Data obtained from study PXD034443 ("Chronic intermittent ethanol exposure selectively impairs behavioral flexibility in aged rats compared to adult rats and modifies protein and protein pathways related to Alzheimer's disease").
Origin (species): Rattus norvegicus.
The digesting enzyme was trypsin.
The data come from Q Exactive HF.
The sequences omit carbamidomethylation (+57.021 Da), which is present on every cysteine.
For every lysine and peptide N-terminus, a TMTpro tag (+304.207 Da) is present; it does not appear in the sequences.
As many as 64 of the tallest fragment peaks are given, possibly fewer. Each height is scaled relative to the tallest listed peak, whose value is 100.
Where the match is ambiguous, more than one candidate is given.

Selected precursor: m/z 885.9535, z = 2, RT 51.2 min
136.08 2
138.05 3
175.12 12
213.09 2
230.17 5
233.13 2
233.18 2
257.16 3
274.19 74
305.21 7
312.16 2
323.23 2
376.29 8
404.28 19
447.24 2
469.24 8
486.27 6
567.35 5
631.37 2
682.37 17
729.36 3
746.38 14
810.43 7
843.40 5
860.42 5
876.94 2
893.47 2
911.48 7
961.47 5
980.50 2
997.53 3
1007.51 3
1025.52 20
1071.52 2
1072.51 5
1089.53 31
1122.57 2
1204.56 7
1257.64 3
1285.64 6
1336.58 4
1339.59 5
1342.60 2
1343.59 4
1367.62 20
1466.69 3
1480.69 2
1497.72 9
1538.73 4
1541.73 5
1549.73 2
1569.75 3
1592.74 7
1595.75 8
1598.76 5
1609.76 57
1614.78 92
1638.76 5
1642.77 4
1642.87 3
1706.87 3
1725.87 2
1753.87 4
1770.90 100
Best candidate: VYDQTNPYPDVR
Match probability: 99%
Modified residues: only the fixed ones
Calculated mass: 1769.8909 Da
Explained intensity: 64%
Bonds covered: 10 of 11
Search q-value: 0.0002
Measured neutral mass: 1769.892 Da
Marked peaks: immonium Y = 136.08 | y1 = 175.12 | int PD = 213.09 | y2-17 = 257.16 | y2 = 274.19 | tag ion = 305.21 | int PDV = 312.16 | a1 = 376.29 | b1 = 404.28 | y4-17 = 469.24 | y4 = 486.27 | b2 = 567.35 | b3 = 682.37 | y6-17 = 729.36 | y6 = 746.38 | b4 = 810.43 | y7-17 = 843.40 | y7 = 860.42 | p-18^2+ = 876.94 | b5-18 = 893.47 | b5 = 911.48 | y8 = 961.47 | a6 = 997.53 | b6-18 = 1007.51 | b6 = 1025.52 | y9-18 = 1071.52 | y9-17 = 1072.51 | y9 = 1089.53 | b7 = 1122.57 | y10 = 1204.56 | a8 = 1257.64 | b8 = 1285.64 | y11 = 1367.62 | b10-17 = 1480.69 | b10 = 1497.72 | p = 1770.90